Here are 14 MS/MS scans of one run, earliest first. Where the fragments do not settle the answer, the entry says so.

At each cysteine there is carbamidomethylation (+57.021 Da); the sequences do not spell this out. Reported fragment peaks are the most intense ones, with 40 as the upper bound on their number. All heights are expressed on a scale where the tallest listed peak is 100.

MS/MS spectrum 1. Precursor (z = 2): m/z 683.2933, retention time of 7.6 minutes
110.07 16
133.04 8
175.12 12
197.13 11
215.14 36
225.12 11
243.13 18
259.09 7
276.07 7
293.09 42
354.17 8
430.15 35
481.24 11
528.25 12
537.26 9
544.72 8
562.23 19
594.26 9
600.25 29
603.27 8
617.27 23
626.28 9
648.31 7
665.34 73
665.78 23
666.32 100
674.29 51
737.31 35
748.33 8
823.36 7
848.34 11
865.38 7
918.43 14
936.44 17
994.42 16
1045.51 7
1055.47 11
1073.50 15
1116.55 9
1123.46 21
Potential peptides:
- ELEEQHGIHCN - 99%
Modified residues: only the fixed ones
Annotation:
674.29: prec-H2O²⁺
293.09: y2
215.14: a2
430.15: y3
737.31: y6
600.25: y5
617.27: b10²⁺
1123.46: y9
562.23: y9²⁺
243.13: b2
936.44: b8
994.42: y8
110.07: imm H
1073.50: b9
918.43: b8-H2O
528.25: b9-H2O²⁺
848.34: y7-NH3
225.12: b2-H2O
537.26: b9²⁺
748.33: b6-H2O
133.04: imm C(cam)
354.17: b3-H2O
1045.51: a9
865.38: y7
259.09: int EE
823.36: b7
276.07: y2-NH3

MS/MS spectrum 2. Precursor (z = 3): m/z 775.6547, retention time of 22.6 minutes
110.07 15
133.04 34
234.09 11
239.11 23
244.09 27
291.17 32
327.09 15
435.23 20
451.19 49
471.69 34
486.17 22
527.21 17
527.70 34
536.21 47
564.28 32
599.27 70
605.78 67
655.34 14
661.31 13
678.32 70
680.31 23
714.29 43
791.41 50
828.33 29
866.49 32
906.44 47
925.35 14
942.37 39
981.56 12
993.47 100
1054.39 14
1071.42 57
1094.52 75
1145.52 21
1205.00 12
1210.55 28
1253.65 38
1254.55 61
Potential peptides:
- HTSCIDNNECTSDINLCGSK - 99%
Modified residues: only the fixed ones
Annotation:
993.47: y9
1094.52: y10
599.27: b5
678.32: y6
1254.55: y11
1071.42: b9
791.41: y7
451.19: y4
536.21: b9²⁺
906.44: y8
714.29: b6
942.37: b8
527.70: b9-NH3²⁺
471.69: b8²⁺
133.04: imm C(cam)
291.17: y3
564.28: y5
828.33: b7
244.09: int NE
239.11: b2
486.17: b4
527.21: b9-H2O²⁺
110.07: imm H
925.35: b8-NH3
1054.39: b9-NH3
661.31: y6-NH3

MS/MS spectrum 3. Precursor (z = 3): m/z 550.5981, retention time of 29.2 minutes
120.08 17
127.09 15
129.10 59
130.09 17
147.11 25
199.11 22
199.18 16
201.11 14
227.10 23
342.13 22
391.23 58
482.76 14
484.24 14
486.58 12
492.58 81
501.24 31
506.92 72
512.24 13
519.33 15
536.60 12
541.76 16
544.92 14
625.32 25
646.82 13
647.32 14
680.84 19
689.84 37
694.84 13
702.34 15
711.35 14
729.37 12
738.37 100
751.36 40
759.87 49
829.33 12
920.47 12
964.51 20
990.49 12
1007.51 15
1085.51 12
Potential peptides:
- MPEDGLSDDK[Carbamyl]KPFK - 60%
- [Carbamyl]-MPEDGLSDDKKPFK - 20%
- another sequence or form - 20%
The site of the modification is ambiguous.
Annotation for the first candidate:
506.92: y13³⁺
129.10: y1-H2O
391.23: y3
759.87: y13²⁺
751.36: y13-NH3²⁺
147.11: y1
342.13: int PED
130.09: y1-NH3
120.08: imm F
1007.51: y8
519.33: y4
702.34: y12-H2O²⁺
544.92: prec-NH3³⁺
647.32: y11²⁺ 13C
201.11: a2
711.35: y12²⁺
646.82: y11²⁺
512.24: int PEDGL
990.49: y8-NH3
920.47: y7

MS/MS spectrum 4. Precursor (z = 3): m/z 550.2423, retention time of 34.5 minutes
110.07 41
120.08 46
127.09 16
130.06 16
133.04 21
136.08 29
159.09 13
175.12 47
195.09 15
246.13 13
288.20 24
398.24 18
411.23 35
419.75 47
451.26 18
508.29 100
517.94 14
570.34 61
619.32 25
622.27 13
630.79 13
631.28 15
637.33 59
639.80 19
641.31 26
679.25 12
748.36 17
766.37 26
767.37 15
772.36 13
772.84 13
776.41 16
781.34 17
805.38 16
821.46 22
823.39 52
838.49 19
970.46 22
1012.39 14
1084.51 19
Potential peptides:
- N[Ammonia-loss]SWGHNFGEEGYIR - 60%
- NSWGHN[Ammonia-loss]FGEEGYIR - 10%
- another sequence or form - 30%
The site of the modification is ambiguous.
Annotation for the first candidate:
508.29: y4
637.33: y5
823.39: y7
175.12: y1
120.08: imm F
110.07: imm H
136.08: imm Y
766.37: y6
619.32: y5-H2O
288.20: y2
970.46: y8
639.80: y11²⁺
1084.51: y9
451.26: y3
748.36: y6-H2O
805.38: y7-H2O
631.28: y11-NH3²⁺
195.09: int GH
1012.39: b9
159.09: imm W
630.79: y11-H2O²⁺
679.25: b6

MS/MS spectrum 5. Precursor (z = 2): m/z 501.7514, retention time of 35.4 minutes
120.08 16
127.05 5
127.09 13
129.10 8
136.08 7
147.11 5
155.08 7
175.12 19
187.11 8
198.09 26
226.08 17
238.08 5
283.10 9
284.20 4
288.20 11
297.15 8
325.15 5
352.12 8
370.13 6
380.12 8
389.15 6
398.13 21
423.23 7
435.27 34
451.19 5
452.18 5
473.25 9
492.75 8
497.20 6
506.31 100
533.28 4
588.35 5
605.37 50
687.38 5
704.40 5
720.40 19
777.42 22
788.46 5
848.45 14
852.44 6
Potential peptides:
- D[Dehydrated]GAGDVAFIR - 90%
Modified residues: dehydration on D1
Annotation:
506.31: y4
605.37: y5
435.27: y3
198.09: a3
777.42: y7
398.13: b5
720.40: y6
175.12: y1
226.08: b3
120.08: imm F
848.45: y8
288.20: y2
283.10: b4
492.75: prec-H2O²⁺
380.12: b5-H2O
497.20: b6
370.13: a5
588.35: y5-NH3
127.05: a2

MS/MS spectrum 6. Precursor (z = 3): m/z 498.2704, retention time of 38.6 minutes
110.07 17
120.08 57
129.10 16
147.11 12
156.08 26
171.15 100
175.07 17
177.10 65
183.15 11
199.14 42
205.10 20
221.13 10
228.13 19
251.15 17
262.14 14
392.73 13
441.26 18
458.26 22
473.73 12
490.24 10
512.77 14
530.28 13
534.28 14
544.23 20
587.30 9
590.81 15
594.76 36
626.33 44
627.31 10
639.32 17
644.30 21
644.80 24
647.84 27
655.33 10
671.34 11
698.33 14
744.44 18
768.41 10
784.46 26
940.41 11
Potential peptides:
- VVAGVANALAHK[Carbamyl]YH - 25%
- another sequence or form - 75%
Annotation:
171.15: a2
199.14: b2
647.84: y12²⁺
156.08: y1
228.13: int VAG
110.07: imm H
639.32: y12-NH3²⁺
534.28: y9²⁺
698.33: y5
490.24: y3

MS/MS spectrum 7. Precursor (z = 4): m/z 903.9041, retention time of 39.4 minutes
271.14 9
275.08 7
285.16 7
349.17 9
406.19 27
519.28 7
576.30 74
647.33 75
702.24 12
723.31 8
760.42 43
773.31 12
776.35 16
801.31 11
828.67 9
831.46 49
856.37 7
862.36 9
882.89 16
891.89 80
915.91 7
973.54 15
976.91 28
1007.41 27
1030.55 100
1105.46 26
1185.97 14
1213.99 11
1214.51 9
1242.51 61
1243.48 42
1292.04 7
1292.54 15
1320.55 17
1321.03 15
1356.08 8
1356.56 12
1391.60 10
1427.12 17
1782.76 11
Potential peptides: no peptide assigned

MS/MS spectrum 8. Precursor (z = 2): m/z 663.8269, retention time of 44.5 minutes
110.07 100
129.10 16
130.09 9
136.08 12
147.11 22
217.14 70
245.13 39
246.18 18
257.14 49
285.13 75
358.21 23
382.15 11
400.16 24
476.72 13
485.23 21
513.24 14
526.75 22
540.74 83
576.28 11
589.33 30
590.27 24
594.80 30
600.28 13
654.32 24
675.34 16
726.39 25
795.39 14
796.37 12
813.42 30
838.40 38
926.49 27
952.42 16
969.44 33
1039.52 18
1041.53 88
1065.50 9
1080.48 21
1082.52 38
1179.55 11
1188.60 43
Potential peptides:
- MILMYEEK[Carbamyl]AR - 40%
- another sequence or form - 60%
Annotation:
217.14: a2
245.13: b2
838.40: y6
1082.52: y8
969.44: y7
358.21: b3
952.42: y7-NH3
675.34: y5
136.08: imm Y
1065.50: y8-NH3

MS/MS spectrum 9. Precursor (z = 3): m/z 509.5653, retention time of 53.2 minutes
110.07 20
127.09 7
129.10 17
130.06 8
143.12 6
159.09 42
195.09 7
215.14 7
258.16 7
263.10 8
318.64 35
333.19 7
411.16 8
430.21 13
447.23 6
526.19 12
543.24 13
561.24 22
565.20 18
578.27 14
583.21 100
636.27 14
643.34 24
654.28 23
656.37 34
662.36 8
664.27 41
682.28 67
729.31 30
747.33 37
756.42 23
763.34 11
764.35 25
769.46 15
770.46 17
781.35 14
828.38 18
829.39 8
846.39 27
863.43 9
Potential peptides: none found

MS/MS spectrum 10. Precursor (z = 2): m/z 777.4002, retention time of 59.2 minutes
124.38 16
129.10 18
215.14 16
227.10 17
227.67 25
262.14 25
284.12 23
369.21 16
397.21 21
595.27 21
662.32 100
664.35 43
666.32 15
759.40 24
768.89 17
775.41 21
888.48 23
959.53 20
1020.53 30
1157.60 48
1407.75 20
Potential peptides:
- PEGLHQLLAGFEDK - 99%
Modified residues: none
Annotation:
662.32: b6
1157.60: y10
664.35: y12²⁺
1020.53: y9
262.14: y2
888.48: b8
284.12: b3
397.21: b4
595.27: y5
775.41: b7
959.53: b9
129.10: y1-H2O
768.89: prec-NH3²⁺
227.10: b2
369.21: a4
666.32: y6

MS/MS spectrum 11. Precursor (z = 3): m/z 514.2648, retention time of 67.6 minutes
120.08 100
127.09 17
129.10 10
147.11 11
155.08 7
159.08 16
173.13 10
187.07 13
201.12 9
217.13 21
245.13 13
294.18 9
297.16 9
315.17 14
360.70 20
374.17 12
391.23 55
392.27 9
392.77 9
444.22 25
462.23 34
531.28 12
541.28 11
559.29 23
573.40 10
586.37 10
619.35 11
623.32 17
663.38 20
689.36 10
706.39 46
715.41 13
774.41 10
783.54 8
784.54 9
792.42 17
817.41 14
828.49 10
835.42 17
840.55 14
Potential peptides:
- QSVFPFESGK[Carbamyl]PFK - 90%
Modified residues: carbamylation on K10
Annotation:
120.08: imm F
391.23: y3
706.39: y6
462.23: b4
444.22: b4-H2O
559.29: b5
217.13: int FP-CO
835.42: y7
315.17: b3
817.41: y7-H2O
245.13: int FP
531.28: y9-H2O²⁺
374.17: int PFE
619.35: y5
541.28: b5-H2O
147.11: y1
129.10: y1-H2O
689.36: y6-NH3
294.18: y2
297.16: b3-H2O

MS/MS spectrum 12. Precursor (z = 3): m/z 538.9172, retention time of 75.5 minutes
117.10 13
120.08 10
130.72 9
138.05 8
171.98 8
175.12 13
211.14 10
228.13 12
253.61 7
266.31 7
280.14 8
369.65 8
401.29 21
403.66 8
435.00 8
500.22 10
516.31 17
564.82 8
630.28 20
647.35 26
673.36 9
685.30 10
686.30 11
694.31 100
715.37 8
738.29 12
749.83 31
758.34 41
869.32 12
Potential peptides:
- VQQACEMVMDILR plus a sodium ion in place of a proton (+21.982 Da), site not determined - 90%
Annotation:
694.31: y11²⁺
758.34: y12²⁺
749.83: y12-NH3²⁺
647.35: y5
401.29: y3
630.28: y10²⁺
516.31: y4
175.12: y1
738.29: b6
869.32: b7
228.13: b2
685.30: y11-H2O²⁺

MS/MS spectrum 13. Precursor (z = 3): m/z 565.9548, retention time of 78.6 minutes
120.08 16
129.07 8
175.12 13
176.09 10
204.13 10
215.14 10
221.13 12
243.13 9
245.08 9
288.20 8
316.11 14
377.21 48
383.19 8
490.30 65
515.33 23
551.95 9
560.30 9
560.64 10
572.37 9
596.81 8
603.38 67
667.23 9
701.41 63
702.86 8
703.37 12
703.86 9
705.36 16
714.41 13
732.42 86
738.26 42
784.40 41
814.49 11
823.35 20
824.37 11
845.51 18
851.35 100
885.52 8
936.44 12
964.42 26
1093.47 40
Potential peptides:
- GAGTNEDALIEILTTR with a sodium ion in place of a proton (+21.982 Da) (unlocalised) - 90%
Annotation:
851.35: b9
732.42: y6
603.38: y5
490.30: y4
377.21: y3
738.26: b8
784.40: y14²⁺
1093.47: b11
964.42: b10
823.35: a9
845.51: y7
705.36: y12²⁺
175.12: y1
714.41: y6-H2O
936.44: a10
215.14: int LT
667.23: b7
243.13: int IE
129.07: b2

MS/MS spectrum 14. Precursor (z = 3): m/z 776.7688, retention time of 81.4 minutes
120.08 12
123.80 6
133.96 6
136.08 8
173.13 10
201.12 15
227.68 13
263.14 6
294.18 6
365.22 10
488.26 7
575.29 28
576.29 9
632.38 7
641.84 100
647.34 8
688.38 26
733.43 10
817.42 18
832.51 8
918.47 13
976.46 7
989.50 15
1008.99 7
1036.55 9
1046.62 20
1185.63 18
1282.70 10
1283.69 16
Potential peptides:
- SLLGPPPGLLTPPVATELSQNAR - 90%
Modified residues: none
Annotation:
641.84: y12²⁺
575.29: y5
688.38: y6
1046.62: b11
817.42: y7
1185.63: y11
989.50: y9
201.12: b2
918.47: y8
1282.70: y12
173.13: a2
365.22: int LGPP
832.51: b9
488.26: y4
294.18: int PPV

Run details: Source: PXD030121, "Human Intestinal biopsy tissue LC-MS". The sample derives from Homo sapiens. The sample: material: colon biopsy tissue; clinical group: severe ulcerative colitis; treatment: none (no infliximab history). The peptides result from digestion with trypsin. Setup: Orbitrap Exploris 480, HCD.